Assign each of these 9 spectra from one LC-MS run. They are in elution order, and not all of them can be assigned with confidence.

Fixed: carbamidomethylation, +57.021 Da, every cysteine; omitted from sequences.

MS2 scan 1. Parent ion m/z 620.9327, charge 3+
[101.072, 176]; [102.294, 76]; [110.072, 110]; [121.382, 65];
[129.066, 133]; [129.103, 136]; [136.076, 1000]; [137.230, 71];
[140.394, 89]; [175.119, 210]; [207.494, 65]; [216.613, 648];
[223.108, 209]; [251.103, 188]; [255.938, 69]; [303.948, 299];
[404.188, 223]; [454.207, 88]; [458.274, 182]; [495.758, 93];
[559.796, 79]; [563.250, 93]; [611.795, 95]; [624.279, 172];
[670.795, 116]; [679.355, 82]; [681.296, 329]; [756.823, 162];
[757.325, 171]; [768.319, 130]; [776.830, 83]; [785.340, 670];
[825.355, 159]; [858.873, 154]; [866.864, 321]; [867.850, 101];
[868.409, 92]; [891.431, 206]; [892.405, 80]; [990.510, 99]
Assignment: GAYGGDR[Methyl]GGSGSGSGGYGGDR
Reliability: 80%
Competing matches: none
Peaks accounted for: 175.12: y1 | 404.19: y4 | 624.28: y6 | 681.30: y7 | 768.32: y8 | 825.36: y9 | 670.80: y15 2+ | 756.82: y17 2+ | 785.34: y18 2+ | 866.86: y19 2+ | 129.07: b2 | 892.41: b10 | 776.83: y18-NH3 2+ | 101.07: a2 | 136.08: immonium Y | 757.33: y17 2+ isotope

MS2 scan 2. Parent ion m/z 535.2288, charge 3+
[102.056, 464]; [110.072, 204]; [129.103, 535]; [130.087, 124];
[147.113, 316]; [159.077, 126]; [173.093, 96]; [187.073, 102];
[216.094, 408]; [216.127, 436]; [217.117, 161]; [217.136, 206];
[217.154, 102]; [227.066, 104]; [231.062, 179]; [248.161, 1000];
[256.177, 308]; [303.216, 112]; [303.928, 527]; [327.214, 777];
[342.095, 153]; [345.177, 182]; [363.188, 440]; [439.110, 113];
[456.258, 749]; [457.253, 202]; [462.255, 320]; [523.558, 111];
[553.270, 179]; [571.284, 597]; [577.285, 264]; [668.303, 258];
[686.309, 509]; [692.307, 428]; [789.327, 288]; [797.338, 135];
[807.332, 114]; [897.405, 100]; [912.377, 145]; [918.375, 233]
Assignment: RVAEDDE[Dehydrated]DDDVDTK
Reliability: 45%
Competing matches: RVAEDD[Dehydrated]EDDDVDTK - 25%; RVAEDDED[Dehydrated]DDVDTK - 10%; RVAED[Dehydrated]DEDDDVDTK - 5%
Peaks accounted for for the first candidate: 147.11: y1 | 248.16: y2 | 363.19: y3 | 462.26: y4 | 577.29: y5 | 692.31: y6 | 807.33: y7 | 918.38: y8 | 256.18: b2 | 327.21: b3 | 456.26: b4 | 571.28: b5 | 686.31: b6 | 797.34: b7 | 912.38: b8 | 129.10: y1-H2O | 130.09: y1-NH3 | 345.18: y3-H2O | 173.09: y3-H2O 2+ | 789.33: y7-H2O | 553.27: b5-H2O | 668.30: b6-H2O | 227.07: int(DE[Dehydrated]) | 231.06: int(DD) | 342.10: int(DDE[Dehydrated]) | 102.06: immonium E

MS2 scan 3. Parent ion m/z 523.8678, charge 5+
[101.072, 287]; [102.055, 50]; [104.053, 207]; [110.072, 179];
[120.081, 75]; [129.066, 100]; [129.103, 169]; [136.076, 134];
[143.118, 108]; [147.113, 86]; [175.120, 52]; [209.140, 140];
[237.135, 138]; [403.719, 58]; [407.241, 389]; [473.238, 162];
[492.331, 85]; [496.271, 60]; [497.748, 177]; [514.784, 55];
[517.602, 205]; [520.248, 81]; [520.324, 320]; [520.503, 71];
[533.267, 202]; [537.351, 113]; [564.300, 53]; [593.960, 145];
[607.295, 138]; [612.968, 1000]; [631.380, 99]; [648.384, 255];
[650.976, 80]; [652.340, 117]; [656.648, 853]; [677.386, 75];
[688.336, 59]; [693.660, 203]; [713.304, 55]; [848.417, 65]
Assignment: HVIGLQMGSNR[Methyl]GASQAGMTGYGRPR
Reliability: 35%
Competing matches: none
Peaks accounted for: 175.12: y1 | 403.72: y7 2+ | 497.75: y9 2+ | 533.27: y10 2+ | 593.96: y17 3+ | 612.97: y18 3+ | 237.14: b2 | 407.24: b4 | 520.32: b5 | 648.38: b6 | 517.60: b15 3+ | 209.14: a2 | 492.33: a5 | 129.07: int(GA) | 101.07: immonium Q | 104.05: immonium M | 110.07: immonium H | 136.08: immonium Y

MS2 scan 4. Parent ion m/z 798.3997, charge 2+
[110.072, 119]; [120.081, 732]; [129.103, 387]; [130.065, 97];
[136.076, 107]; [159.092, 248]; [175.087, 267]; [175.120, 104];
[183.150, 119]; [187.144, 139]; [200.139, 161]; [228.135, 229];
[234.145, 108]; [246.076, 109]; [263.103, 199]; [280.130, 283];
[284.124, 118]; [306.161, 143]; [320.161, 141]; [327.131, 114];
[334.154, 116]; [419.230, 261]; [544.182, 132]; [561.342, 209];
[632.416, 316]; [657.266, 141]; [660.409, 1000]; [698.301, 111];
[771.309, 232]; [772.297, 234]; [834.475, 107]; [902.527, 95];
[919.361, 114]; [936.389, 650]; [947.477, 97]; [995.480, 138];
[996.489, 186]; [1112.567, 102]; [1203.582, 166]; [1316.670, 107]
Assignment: KITAFVPNDGCLNF
Reliability: 90%
Competing matches: none
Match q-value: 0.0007
Peaks accounted for: 280.13: y2 | 936.39: y8 | 561.34: b5 | 660.41: b6 | 1203.58: b11 | 1316.67: b12 | 263.10: y2-NH3 | 919.36: y8-NH3 | 632.42: a6 | 200.14: int(LN-CO) | 228.14: int(LN) | 320.16: int(TAF) | 327.13: int(PND) | 419.23: int(TAFV) | 544.18: int(PNDGC) | 657.27: int(PNDGCL) | 120.08: immonium F

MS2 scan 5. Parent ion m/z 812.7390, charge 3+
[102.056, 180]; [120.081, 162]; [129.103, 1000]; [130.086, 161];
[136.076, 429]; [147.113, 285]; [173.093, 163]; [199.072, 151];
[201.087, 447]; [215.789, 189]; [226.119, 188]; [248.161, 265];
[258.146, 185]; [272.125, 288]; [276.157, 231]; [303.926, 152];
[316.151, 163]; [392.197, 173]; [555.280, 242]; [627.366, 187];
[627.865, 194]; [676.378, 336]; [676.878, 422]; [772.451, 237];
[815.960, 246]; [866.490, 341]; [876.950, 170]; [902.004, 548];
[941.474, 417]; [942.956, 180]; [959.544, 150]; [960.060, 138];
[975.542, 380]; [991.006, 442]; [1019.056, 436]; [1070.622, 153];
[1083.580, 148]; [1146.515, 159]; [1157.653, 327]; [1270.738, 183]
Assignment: TN[Ammonia-loss]EKVELQELNDRFANYIEK
Reliability: 40%
Competing matches: none
Peaks accounted for: 147.11: y1 | 276.16: y2 | 876.95: y14 2+ | 941.47: y15 2+ | 991.01: y16 2+ | 199.07: b2 | 555.28: b5 | 942.96: b16 2+ | 129.10: y1-H2O | 130.09: y1-NH3 | 258.15: y2-H2O | 102.06: immonium E | 120.08: immonium F | 136.08: immonium Y

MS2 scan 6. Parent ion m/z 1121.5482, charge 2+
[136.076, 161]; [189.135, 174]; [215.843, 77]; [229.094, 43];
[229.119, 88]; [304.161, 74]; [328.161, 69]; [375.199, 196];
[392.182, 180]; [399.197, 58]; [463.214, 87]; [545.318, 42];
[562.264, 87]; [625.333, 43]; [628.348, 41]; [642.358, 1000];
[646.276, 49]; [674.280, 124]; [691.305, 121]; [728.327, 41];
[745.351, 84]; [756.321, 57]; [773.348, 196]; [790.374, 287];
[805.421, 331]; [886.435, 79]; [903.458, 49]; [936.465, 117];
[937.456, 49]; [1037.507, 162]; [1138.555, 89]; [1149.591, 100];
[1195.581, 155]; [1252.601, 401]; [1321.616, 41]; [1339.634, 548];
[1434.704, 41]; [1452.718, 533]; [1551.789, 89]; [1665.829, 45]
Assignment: DLYANNVLSGGTTMYPGIADR[Methyl]
Reliability: 85%
Competing matches: none
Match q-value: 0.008
Peaks accounted for: 189.14: y1 | 304.16: y2 | 375.20: y3 | 642.36: y6 | 805.42: y7 | 936.47: y8 | 1037.51: y9 | 1138.56: y10 | 1195.58: y11 | 1252.60: y12 | 1339.63: y13 | 1452.72: y14 | 1551.79: y15 | 1665.83: y16 | 229.12: b2 | 392.18: b3 | 691.31: b6 | 790.37: b7 | 903.46: b8 | 625.33: y6-NH3 | 1321.62: y13-H2O | 1434.70: y14-H2O | 674.28: b6-NH3 | 773.35: b7-NH3 | 886.44: b8-NH3 | 229.09: int(NN) | 328.16: int(NNV) | 399.20: int(ANNV) | 136.08: immonium Y

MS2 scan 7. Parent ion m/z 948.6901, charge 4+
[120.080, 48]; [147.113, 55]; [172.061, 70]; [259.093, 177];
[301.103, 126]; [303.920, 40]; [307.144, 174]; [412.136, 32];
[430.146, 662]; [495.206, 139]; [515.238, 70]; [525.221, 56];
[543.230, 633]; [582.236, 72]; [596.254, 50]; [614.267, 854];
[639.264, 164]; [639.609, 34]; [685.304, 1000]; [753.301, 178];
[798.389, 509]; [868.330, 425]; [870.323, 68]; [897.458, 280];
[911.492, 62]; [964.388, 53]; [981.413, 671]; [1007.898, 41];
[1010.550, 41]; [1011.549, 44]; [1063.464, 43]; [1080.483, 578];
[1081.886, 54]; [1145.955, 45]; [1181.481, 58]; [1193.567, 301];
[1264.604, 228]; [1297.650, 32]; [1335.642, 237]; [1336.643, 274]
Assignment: LELEQLKEVFSLAEFCEEEEEERQGDDNFTK selected as M+1
Reliability: 60%
Competing matches: none
Peaks accounted for: 147.11: y1 | 1007.90: y16 2+ | 1145.96: y18 2+ | 1181.48: y19 2+ | 1063.46: y9-NH3 | 120.08: immonium F

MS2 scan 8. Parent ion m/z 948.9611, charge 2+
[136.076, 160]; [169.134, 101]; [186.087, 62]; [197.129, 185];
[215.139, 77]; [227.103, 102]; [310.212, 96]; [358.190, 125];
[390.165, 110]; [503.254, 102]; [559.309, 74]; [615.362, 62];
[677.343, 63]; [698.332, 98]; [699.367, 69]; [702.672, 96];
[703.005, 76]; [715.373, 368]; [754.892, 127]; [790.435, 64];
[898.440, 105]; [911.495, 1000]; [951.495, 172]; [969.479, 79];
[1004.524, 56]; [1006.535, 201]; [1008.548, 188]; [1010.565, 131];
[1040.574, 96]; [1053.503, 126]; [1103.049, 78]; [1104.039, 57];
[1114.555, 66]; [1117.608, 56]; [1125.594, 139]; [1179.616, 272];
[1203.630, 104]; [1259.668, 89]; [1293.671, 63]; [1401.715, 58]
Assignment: GQETSTNPIASIFAW[Dioxidation]SR
Reliability: 35%
Competing matches: none
Peaks accounted for: 698.33: y5 | 898.44: y7 | 969.48: y8 | 1179.62: y10 | 186.09: b2

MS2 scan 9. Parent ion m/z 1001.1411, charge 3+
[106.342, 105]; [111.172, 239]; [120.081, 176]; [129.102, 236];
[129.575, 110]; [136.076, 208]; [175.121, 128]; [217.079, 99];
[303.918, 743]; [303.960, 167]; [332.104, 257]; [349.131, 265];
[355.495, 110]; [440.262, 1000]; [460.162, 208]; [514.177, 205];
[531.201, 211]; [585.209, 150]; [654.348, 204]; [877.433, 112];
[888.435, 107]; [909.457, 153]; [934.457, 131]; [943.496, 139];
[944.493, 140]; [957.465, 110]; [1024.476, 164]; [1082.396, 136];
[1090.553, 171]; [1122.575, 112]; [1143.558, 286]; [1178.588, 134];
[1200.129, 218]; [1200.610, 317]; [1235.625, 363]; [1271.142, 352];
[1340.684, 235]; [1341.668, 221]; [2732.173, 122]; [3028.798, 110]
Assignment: CGNQAAIMELDDTLKYSFLQFDPAPR selected as M+1
Reliability: 45%
Competing matches: CGNQAAIMELDDTLKYSFLQ[Deamidated]FDPAPR - 40%
Peaks accounted for for the first candidate: 175.12: y1 | 440.26: y4 | 943.50: y8 | 1090.55: y9 | 1340.68: y11 | 1143.56: y19 2+ | 1235.63: y21 2+ | 1271.14: y22 2+ | 332.10: b3 | 460.16: b4 | 531.20: b5 | 514.18: b5-NH3 | 585.21: b6-NH3 | 120.08: immonium F | 136.08: immonium Y | 944.49: y8 isotope

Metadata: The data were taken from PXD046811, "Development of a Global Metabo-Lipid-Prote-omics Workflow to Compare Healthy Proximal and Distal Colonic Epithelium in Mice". The biological material was derived from Mus musculus. MTBE/MeOH/NH4Cl extraction; protein pellet lysed in urea, reduced, alkylated, trypsin digested, C18 desalted; nanoLC Q Exactive HF-X, DDA, positive mode. Sample conditions: genotype: wild type; health: healthy. The enzyme used for digestion was trypsin. Instrument = Q Exactive HF-X; fragmentation = HCD.